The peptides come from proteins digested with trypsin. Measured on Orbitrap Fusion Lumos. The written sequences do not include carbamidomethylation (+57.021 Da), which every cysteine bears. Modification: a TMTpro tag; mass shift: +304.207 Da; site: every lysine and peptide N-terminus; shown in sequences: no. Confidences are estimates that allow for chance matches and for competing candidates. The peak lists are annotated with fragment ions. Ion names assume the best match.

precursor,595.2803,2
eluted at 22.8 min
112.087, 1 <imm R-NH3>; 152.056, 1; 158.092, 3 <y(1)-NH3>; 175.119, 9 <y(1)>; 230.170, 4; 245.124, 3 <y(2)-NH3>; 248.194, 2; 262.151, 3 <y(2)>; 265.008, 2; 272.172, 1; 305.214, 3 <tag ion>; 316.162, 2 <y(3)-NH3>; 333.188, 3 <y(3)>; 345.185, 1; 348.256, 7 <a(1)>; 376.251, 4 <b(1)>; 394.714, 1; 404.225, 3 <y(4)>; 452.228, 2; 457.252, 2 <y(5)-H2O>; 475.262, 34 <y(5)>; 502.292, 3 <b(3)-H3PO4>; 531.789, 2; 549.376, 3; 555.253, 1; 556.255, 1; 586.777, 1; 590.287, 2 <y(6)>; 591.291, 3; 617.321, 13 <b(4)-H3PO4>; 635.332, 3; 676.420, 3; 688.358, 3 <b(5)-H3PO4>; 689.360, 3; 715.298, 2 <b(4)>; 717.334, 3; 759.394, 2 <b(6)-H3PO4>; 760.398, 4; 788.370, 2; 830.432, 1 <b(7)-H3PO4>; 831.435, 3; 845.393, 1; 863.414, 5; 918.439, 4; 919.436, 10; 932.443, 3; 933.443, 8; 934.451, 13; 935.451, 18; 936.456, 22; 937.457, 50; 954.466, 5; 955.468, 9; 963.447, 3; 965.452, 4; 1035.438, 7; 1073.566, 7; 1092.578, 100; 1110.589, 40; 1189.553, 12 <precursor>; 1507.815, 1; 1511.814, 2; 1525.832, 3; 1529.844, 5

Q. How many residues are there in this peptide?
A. Residue count: 9.

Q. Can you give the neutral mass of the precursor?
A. Neutral mass = 2 × (m/z − 1.00728) = 1188.546 Da.

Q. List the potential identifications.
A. AGS[Phospho]DAAASR
Estimated confidence: 0.99
Could also be: nothing close

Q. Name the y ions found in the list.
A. y1, y2, y3, y4, y5 and y6.